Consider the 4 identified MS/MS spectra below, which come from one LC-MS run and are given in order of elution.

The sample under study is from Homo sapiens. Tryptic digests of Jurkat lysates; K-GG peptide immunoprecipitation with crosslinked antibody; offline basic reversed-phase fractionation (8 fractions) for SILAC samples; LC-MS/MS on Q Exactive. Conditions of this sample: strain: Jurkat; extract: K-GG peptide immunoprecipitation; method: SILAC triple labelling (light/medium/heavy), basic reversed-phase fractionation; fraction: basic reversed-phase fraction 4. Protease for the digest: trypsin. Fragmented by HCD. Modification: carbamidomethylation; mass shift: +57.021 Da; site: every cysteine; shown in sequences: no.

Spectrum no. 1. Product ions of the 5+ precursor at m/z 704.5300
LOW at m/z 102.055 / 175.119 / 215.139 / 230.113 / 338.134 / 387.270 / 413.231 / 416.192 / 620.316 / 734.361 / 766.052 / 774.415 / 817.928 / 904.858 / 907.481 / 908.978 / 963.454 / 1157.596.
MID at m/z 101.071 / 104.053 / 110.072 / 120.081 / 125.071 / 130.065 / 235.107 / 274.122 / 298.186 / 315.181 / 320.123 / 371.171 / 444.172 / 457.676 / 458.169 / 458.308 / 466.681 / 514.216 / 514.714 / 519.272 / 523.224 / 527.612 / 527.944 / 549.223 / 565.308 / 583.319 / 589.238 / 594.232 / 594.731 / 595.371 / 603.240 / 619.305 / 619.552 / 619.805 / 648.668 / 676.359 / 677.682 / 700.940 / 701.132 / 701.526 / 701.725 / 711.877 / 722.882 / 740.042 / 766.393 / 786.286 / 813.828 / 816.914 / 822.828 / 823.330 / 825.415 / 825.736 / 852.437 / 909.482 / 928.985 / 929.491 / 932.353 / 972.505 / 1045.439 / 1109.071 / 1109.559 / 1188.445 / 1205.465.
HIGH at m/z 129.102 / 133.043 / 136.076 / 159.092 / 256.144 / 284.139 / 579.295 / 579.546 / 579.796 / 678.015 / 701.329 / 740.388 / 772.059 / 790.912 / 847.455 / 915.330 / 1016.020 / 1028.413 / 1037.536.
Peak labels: 101.071 = a1 | 102.055 = imm E | 104.053 = imm M | 110.072 = imm H | 120.081 = imm F | 133.043 = imm C(cam) | 136.076 = imm Y | 159.092 = imm W | 175.119 = y1 | 215.139 = internal LT | 230.113 = a2 | 256.144 = internal PW-CO | 274.122 = internal IC | 284.139 = internal PW | 298.186 = y5++ | 315.181 = internal WK | 320.123 = internal SSY-H2O | 338.134 = internal SSY | 371.171 = internal ICP | 387.270 = y3 | 413.231 = y7++ | 416.192 = internal TGAW | 444.172 = internal CPW | 457.676 = b7-H2O++ | 458.169 = b7-NH3++ | 458.308 = y4 | 466.681 = b7++ | 514.216 = b8-H2O++ | 514.714 = b8-NH3++ | 519.272 = y9++ | 523.224 = b8++ | 527.612 = y14+++ | 527.944 = y14+++ 13C | 565.308 = y15+++ | 583.319 = y10++ | 594.232 = b9-H2O++ | 594.731 = b9-NH3++ | 595.371 = y5 | 603.240 = b9++ | 648.668 = y17+++ | 676.359 = y11++ | 677.682 = y18+++ | 678.015 = y18+++ 13C | 701.132 = precursor-NH3^5 | 701.329 = precursor-NH3^5 13C | 701.526 = precursor-NH3^5 13C2 | 701.725 = precursor-NH3^5 13C3 | 711.877 = y12++ | 740.388 = y13++ | 772.059 = y20+++ | 786.286 = b6-NH3 | 790.912 = y14++ | 822.828 = b13-H2O++ | 823.330 = b13-NH3++ | 847.455 = y15++ | 904.858 = b14-NH3++ | 915.330 = b7-NH3 | 928.985 = y16++ | 929.491 = y16++ 13C | 932.353 = b7 | 972.505 = y17++ | 1016.020 = y18++ | 1028.413 = b8-NH3 | 1037.536 = y9 | 1045.439 = b8 | 1157.596 = y20++ | 1188.445 = b9-NH3 | 1205.465 = b9
ID: QENM(ox)HFEICPWSSYLTGAWKPDTEHAVIR - confident, 99%
Backbone bonds with an ion: 18 of 28 | Source protein: Adenosine deaminase (ADA, P00813) | Taxon: Homo sapiens

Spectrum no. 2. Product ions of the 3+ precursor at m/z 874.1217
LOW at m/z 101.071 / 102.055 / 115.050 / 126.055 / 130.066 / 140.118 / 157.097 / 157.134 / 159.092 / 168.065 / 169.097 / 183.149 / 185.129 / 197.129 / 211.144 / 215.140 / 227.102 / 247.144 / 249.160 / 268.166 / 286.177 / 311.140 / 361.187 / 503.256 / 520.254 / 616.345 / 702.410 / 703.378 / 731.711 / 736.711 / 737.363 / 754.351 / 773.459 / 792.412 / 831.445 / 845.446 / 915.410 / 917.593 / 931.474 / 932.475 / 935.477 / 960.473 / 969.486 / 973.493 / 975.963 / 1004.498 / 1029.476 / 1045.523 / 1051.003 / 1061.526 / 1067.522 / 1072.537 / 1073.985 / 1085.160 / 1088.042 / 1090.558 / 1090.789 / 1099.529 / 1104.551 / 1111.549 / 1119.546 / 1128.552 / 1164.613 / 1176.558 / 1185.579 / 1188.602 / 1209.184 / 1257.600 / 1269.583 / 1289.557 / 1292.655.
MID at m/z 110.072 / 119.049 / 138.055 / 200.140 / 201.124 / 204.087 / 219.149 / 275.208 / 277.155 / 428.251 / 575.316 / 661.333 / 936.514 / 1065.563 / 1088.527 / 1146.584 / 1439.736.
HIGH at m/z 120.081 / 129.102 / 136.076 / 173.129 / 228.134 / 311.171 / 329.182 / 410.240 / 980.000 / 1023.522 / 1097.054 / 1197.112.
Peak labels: 101.071 = imm Q | 102.055 = imm E | 110.072 = imm H | 115.050 = b1 | 120.081 = imm F | 129.102 = y1-H2O | 136.076 = imm Y | 173.129 = internal TV-CO | 197.129 = internal IT-H2O | 200.140 = a2 | 201.124 = internal TV | 215.140 = internal IT | 219.149 = internal VF-CO | 228.134 = b2 | 247.144 = internal VF | 275.208 = y2 | 311.171 = b3-H2O | 329.182 = b3 | 410.240 = b4-H2O | 428.251 = b4 | 520.254 = internal PDGHL | 575.316 = b5 | 702.410 = y6 | 773.459 = y7 | 845.446 = y14++ | 931.474 = y16++ | 936.514 = y8 | 980.000 = y17++ | 1023.522 = y18++ | 1065.563 = y9 | 1088.042 = y19-H2O++ | 1088.527 = b19++ | 1097.054 = y19++ | 1146.584 = y20++ | 1164.613 = y10 | 1188.602 = y21-NH3++ | 1197.112 = y21++ | 1439.736 = y12
ID: (carb)-AITVFSPDGHLFQVEYAQEAVKK - confident, 99%
Backbone bonds with an ion: 16 of 22

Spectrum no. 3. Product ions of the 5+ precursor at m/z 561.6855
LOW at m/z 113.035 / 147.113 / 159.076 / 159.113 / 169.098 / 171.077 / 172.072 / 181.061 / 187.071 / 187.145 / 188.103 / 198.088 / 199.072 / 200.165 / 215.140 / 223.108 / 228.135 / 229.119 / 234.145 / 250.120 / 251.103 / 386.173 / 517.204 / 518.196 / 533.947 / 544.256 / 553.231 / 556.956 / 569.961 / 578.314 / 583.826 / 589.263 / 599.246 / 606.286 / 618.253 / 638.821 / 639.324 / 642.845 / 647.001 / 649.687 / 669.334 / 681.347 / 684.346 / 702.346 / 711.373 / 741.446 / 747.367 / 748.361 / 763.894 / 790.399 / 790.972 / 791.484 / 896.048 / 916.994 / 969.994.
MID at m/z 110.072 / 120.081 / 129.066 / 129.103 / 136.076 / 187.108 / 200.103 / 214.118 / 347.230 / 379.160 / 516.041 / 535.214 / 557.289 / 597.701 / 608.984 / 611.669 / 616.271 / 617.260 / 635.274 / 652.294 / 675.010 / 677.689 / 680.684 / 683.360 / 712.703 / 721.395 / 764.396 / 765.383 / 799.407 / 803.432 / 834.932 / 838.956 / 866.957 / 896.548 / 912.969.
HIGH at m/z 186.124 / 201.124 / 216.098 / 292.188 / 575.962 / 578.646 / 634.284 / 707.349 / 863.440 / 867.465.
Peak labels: 110.072 = imm H | 120.081 = imm F | 129.066 = internal GA | 129.103 = y1-H2O | 136.076 = imm Y | 147.113 = y1 | 159.113 = internal SV-CO | 169.098 = internal SV-H2O | 186.124 = internal NV-CO | 187.108 = internal SV | 187.145 = internal LT-CO | 188.103 = a2 | 198.088 = b2-H2O | 199.072 = b2-NH3 | 200.103 = internal GAA | 201.124 = internal IS | 214.118 = internal NV | 215.140 = internal LT | 216.098 = b2 | 223.108 = internal YS-CO | 228.135 = internal VGA | 229.119 = internal DI | 234.145 = y2 | 251.103 = internal YS | 347.230 = y3 | 379.160 = b3 | 535.214 = b5-H2O | 553.231 = b5 | 556.956 = y15+++ | 557.289 = y15+++ 13C | 575.962 = y16+++ | 608.984 = y17+++ | 634.284 = b6-H2O | 635.274 = b6-NH3 | 638.821 = y11++ | 639.324 = y11++ 13C | 647.001 = y18+++ | 652.294 = b6 | 680.684 = y19+++ | 707.349 = y12++ | 721.395 = y6 | 747.367 = b7-H2O | 748.361 = b7-NH3 | 763.894 = y13++ | 764.396 = y13++ 13C | 765.383 = b7 | 790.399 = y14-H2O++ | 799.407 = y14++ | 803.432 = y7-NH3 | 834.932 = y15++ | 863.440 = y16++ | 912.969 = y17++ | 969.994 = y18++
ID: TNYSSVLTNVGAALHGFHDVMKDISK - confident, 99%
Backbone bonds with an ion: 17 of 25 | Source protein: Protein phosphatase 1 regulatory subunit 21 (PPP1R21, Q6ZMI0) | Taxon: Homo sapiens

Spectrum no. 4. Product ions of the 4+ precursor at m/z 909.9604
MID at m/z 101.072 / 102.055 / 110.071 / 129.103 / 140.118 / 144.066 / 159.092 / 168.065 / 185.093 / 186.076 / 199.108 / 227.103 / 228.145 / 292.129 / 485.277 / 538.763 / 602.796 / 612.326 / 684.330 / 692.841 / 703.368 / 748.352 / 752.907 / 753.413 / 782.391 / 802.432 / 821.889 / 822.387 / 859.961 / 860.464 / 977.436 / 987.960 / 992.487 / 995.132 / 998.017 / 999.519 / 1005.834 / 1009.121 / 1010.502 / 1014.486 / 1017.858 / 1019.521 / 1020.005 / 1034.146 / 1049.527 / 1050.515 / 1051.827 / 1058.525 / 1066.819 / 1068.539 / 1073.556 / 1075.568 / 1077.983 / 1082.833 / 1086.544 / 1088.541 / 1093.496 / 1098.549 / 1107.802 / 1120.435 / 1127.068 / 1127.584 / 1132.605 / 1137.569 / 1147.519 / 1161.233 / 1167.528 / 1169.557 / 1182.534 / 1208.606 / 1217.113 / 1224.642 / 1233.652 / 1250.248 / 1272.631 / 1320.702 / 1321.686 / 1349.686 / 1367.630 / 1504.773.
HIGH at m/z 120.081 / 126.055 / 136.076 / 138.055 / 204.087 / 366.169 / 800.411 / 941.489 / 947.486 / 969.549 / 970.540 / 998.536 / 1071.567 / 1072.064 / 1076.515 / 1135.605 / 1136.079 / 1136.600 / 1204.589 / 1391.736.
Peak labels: 101.072 = imm Q | 102.055 = imm E | 120.081 = imm F | 129.103 = y1-H2O | 136.076 = imm Y | 228.145 = b2 | 292.129 = internal QY | 485.277 = y9++ | 538.763 = b10++ | 602.796 = b11++ | 612.326 = b6 | 684.330 = b12++ | 748.352 = b13++ | 752.907 = y14++ | 753.413 = y14++ 13C | 782.391 = b8-H2O | 800.411 = b8 | 802.432 = y15++ | 821.889 = b14++ | 822.387 = b14++ 13C | 859.961 = y16++ | 860.464 = y16++ 13C | 941.489 = y17++ | 947.486 = b9 | 969.549 = y9 | 998.017 = y18++ | 1058.525 = b10-H2O | 1071.567 = y19++ | 1072.064 = y19++ 13C | 1076.515 = b10 | 1127.068 = y20-NH3++ | 1132.605 = y10 | 1135.605 = y20++ | 1204.589 = b11 | 1208.606 = y21-NH3++ | 1217.113 = y21++ | 1233.652 = y11 | 1272.631 = y22-NH3++ | 1320.702 = y12 | 1367.630 = b12 | 1391.736 = y13
ID: ARPGMVSTFEQYQFLYDVIASTYPAQNGQVKK - confident, 99%
Backbone bonds with an ion: 18 of 31 | Source protein: Receptor-type tyrosine-protein phosphatase C (PTPRC, P08575) | Taxon: Homo sapiens